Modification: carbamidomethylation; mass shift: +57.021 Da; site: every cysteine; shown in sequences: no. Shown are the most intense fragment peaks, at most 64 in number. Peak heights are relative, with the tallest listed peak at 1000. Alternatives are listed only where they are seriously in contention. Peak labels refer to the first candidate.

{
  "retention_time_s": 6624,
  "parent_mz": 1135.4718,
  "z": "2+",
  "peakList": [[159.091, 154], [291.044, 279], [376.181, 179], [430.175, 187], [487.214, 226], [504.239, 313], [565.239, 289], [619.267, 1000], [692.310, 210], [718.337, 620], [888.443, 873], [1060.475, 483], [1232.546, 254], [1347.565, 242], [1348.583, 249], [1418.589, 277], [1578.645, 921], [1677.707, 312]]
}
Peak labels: {"376.181": "y(3)", "504.239": "y(4)", "619.267": "y(5)", "718.337": "y(6)", "888.443": "y(8)", "1060.475": "y(10)", "1232.546": "y(12)", "1347.565": "y(13)", "1418.589": "y(14)", "1578.645": "y(15)", "1677.707": "y(16)", "430.175": "b(4)", "692.310": "b(6)", "487.214": "y(4)-NH3", "159.091": "imm. W"}
Rank 1: WGEGYVCADGN(deam)GDGIVDQNDK
Match confidence: 98%
Next best: none in contention
Chemical formula: C94H136N26O38S | Mass error: +2.7 ppm | Intensity explained: 88% | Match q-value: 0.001 | Stretches of unproven order: W1-G4, G10-N11, G12-D13, G14-I15, N19-K21

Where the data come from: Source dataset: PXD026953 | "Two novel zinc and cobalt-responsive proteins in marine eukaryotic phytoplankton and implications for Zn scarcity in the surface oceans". Sample conditions: organism: Thalassiosira pseudonana; strain: CCMP1335; material: whole cells; treatment: zinc added (no cobalt); time: log phase; medium: EDTA-buffered trace metal seawater medium. Protein digestion was performed with trypsin. Note that the instrument was Q Exactive.